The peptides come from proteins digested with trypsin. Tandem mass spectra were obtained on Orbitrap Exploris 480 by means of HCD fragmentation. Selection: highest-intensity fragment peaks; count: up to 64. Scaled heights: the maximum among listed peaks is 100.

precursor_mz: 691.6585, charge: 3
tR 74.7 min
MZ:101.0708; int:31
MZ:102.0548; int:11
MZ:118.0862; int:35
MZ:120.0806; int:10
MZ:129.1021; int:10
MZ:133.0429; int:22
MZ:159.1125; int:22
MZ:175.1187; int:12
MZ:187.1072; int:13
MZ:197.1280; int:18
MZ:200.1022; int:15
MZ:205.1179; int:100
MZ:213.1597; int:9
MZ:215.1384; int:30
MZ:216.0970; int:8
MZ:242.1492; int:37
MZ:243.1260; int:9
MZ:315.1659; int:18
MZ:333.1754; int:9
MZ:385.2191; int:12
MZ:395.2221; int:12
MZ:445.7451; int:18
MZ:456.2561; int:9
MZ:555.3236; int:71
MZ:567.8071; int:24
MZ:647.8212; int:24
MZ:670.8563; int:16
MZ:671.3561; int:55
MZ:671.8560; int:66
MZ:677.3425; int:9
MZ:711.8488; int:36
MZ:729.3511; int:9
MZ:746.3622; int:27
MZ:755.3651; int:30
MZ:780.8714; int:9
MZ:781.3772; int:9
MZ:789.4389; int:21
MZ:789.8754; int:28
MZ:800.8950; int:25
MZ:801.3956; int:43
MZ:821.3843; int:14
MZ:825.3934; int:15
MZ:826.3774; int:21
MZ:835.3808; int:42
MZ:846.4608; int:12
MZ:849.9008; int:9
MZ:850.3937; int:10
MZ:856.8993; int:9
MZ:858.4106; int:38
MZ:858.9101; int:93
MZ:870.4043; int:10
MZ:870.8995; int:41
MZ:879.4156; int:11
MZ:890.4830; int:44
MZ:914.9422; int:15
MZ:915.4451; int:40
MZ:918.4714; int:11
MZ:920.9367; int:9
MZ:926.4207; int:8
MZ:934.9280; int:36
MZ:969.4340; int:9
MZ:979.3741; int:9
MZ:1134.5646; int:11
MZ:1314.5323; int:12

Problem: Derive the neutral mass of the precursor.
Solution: Neutral mass: 2071.954 Da; formula: (m/z − 1.00728) × 3.

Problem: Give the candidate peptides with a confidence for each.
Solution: RLDAVPHTPFC(+57.02)QSC(+57.02)AQSV - very strong

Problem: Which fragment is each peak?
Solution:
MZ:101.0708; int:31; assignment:imm. Q
MZ:102.0548; int:11; assignment:none
MZ:118.0862; int:35; assignment:y1
MZ:120.0806; int:10; assignment:imm. F
MZ:129.1021; int:10; assignment:none
MZ:133.0429; int:22; assignment:imm. C(cam)
MZ:159.1125; int:22; assignment:none
MZ:175.1187; int:12; assignment:none
MZ:187.1072; int:13; assignment:y2-18
MZ:197.1280; int:18; assignment:internal VP
MZ:200.1022; int:15; assignment:internal AQ
MZ:205.1179; int:100; assignment:y2
MZ:213.1597; int:9; assignment:none
MZ:215.1384; int:30; assignment:none
MZ:216.0970; int:8; assignment:internal QS
MZ:242.1492; int:37; assignment:none
MZ:243.1260; int:9; assignment:none
MZ:315.1659; int:18; assignment:y3-18
MZ:333.1754; int:9; assignment:y3
MZ:385.2191; int:12; assignment:b3
MZ:395.2221; int:12; assignment:b7(2+)
MZ:445.7451; int:18; assignment:b8(2+)
MZ:456.2561; int:9; assignment:b4
MZ:555.3236; int:71; assignment:b5
MZ:567.8071; int:24; assignment:b10(2+)
MZ:647.8212; int:24; assignment:b11(2+)
MZ:670.8563; int:16; assignment:none
MZ:671.3561; int:55; assignment:none
MZ:671.8560; int:66; assignment:none
MZ:677.3425; int:9; assignment:none
MZ:711.8488; int:36; assignment:b12(2+)
MZ:729.3511; int:9; assignment:none
MZ:746.3622; int:27; assignment:b13-18(2+)
MZ:755.3651; int:30; assignment:b13(2+)
MZ:780.8714; int:9; assignment:none
MZ:781.3772; int:9; assignment:none
MZ:789.4389; int:21; assignment:b7
MZ:789.8754; int:28; assignment:none
MZ:800.8950; int:25; assignment:none
MZ:801.3956; int:43; assignment:none
MZ:821.3843; int:14; assignment:none
MZ:825.3934; int:15; assignment:none
MZ:826.3774; int:21; assignment:b14-18(2+)
MZ:835.3808; int:42; assignment:b14(2+)
MZ:846.4608; int:12; assignment:none
MZ:849.9008; int:9; assignment:none
MZ:850.3937; int:10; assignment:none
MZ:856.8993; int:9; assignment:none
MZ:858.4106; int:38; assignment:none
MZ:858.9101; int:93; assignment:none
MZ:870.4043; int:10; assignment:none
MZ:870.8995; int:41; assignment:b15(2+)
MZ:879.4156; int:11; assignment:none
MZ:890.4830; int:44; assignment:b8
MZ:914.9422; int:15; assignment:none
MZ:915.4451; int:40; assignment:none
MZ:918.4714; int:11; assignment:none
MZ:920.9367; int:9; assignment:none
MZ:926.4207; int:8; assignment:b16-17(2+)
MZ:934.9280; int:36; assignment:b16(2+)
MZ:969.4340; int:9; assignment:b17-18(2+)
MZ:979.3741; int:9; assignment:none
MZ:1134.5646; int:11; assignment:none
MZ:1314.5323; int:12; assignment:none